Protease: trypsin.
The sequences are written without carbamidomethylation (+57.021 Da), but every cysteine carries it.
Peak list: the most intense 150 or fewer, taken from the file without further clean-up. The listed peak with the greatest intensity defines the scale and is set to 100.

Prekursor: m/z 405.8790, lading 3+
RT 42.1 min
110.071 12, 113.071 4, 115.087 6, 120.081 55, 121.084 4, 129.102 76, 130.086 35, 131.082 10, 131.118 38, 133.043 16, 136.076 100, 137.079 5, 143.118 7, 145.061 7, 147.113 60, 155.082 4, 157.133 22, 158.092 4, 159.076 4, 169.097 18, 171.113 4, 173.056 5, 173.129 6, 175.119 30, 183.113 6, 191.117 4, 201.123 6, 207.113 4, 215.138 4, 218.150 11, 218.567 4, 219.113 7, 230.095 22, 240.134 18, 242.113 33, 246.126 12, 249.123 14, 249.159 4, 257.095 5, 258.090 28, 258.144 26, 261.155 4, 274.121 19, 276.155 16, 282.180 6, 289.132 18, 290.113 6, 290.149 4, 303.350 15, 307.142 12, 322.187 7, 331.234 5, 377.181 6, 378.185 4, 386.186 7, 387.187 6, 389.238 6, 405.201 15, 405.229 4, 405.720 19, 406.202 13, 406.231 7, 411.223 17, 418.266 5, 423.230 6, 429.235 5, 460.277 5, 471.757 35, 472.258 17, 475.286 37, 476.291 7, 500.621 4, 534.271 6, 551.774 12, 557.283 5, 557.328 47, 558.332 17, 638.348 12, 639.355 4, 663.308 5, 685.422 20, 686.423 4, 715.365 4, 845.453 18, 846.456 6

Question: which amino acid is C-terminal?
Residue: lysine (K).

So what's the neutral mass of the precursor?
Neutral mass: 1214.615 Da; formula: (m/z − 1.00728) × 3.

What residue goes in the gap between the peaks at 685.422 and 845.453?
The gap equals 160.031 and corresponds to cysteine (C) with carbamidomethylation, which has a residue mass of 160.031.

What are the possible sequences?
ICPCKPAIEK
ID confidence: 99%
Alternatives: none close

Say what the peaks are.
  129.102 y1-H2O
  130.086 y1-NH3
  133.043 immonium C(cam)
  147.113 y1
  246.126 a2
  258.144 y2-H2O
  274.121 b2
  276.155 y2
  282.180 PAI internal
  386.186 PCK internal
  389.238 y3
  411.223 PAIE internal
  423.230 y7 2+
  460.277 y4
  471.757 y8 2+
  472.258 y8 2+ isotope
  551.774 y9 2+
  557.328 y5
  558.332 y5 isotope
  685.422 y6
  686.423 y6 isotope
  845.453 y7
  846.456 y7 isotope

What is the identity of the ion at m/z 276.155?
The peak at m/z 276.155 comes from y2, that is, the last 2 residues (EK), charge 1+.